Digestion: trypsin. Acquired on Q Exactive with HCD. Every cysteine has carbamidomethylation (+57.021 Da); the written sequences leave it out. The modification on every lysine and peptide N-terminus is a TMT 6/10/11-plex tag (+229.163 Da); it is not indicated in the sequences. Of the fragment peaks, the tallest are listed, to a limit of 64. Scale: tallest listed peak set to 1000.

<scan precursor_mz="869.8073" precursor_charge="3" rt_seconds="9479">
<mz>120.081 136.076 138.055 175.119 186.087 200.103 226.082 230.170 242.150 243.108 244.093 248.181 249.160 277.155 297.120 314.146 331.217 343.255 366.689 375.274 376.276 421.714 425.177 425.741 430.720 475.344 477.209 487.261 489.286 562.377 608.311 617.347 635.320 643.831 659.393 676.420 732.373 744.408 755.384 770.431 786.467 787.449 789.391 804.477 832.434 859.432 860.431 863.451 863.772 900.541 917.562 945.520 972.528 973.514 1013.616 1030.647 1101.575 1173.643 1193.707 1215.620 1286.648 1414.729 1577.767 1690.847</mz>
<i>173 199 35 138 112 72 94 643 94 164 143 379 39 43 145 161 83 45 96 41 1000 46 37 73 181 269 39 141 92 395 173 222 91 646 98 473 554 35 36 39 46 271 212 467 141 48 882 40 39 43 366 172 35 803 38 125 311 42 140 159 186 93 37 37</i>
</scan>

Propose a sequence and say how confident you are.
1. TGTQDQIQNAQYLLQNSVK: high, 99%

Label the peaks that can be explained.
imm Y = 136.076, int NA = 186.087, int AQ = 200.103, intact tag = 230.170, int QI = 242.150, int QN = 243.108, int QD = 244.093, int YL-CO = 249.160, int YL = 277.155, int QNA = 314.146, b1+ = 331.217, y1+ = 376.276, y2+ = 475.344, int NAQY = 477.209, b3+ = 489.286, y3+ = 562.377, b4+ = 617.347, y4-NH3+ = 659.393, y4+ = 676.420, b5+ = 732.373, y5-H2O+ = 786.467, y5-NH3+ = 787.449, y5+ = 804.477, a6+ = 832.434, b6+ = 860.431, y6-NH3+ = 900.541, y6+ = 917.562, a7+ = 945.520, b7+ = 973.514, y7-NH3+ = 1013.616, y7+ = 1030.647, b8+ = 1101.575, y8+ = 1193.707, b9+ = 1215.620, b10+ = 1286.648, b12+ = 1577.767, b13+ = 1690.847

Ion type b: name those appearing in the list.
b1, b3, b4, b5, b6, b7, b8, b9, b10, b12 and b13.